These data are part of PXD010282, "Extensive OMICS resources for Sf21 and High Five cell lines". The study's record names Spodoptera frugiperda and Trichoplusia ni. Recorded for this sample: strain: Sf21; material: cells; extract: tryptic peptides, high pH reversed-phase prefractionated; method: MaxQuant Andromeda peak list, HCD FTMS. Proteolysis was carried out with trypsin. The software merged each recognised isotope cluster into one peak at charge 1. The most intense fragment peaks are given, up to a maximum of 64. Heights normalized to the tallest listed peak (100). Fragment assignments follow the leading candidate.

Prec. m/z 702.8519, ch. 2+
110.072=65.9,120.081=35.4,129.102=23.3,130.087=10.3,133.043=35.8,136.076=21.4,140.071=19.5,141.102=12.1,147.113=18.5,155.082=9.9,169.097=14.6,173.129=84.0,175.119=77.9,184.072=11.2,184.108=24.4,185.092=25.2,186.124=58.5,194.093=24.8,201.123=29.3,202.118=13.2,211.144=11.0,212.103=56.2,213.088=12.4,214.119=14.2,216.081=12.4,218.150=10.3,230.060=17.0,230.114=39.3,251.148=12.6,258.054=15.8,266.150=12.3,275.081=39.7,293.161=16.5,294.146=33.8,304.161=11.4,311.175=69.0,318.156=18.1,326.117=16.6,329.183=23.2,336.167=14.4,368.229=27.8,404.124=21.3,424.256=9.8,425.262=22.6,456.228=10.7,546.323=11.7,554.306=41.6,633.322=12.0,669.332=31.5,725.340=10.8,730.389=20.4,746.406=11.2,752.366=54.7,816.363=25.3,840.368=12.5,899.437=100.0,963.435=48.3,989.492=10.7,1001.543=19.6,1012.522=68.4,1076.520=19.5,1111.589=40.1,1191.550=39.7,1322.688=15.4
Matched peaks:
175.119  y1
425.262  y3
554.306  y4
669.332  y5
816.363  y6
963.435  y7
1076.520  y8
230.114  b2
329.183  b3
752.366  y6-CH4SO
899.437  y7-CH4SO
1012.522  y8-CH4SO
1111.589  y9-CH4SO
212.103  b2-H2O
213.088  b2-NH3
311.175  b3-H2O
424.256  b4-H2O
202.118  a2
110.072  imm H
120.081  imm F
Ranking:
  QTVLFM(+15.99)DEIHR: 0.99
Elemental formula: C61H97N17O19S
Precursor error: +1.8 ppm
Explained intensity: 49%
Cleavages seen: 8 of 10
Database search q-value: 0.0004